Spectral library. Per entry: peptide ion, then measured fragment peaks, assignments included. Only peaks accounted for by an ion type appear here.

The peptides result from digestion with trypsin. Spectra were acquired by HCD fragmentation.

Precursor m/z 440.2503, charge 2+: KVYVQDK
84.0803 57 Imm-K-NH3
101.1074 7 a1
129.1017 100 y1-H2O
130.0862 10 y1-NH3
136.0752 10 Imm-Y
147.1120 28 y1
210.1590 6 b2-H2O
211.1421 8 b2-NH3
228.1686 9 b2
262.1406 16 y2
372.1876 11 y3-H2O
373.1719 15 y3-NH3
390.1978 21 y3
391.1943 7 internal YVQ
431.7325 15 parent-NH3++
489.2664 16 y4
652.3298 55 y5
751.3975 37 y6
Match confidence: confident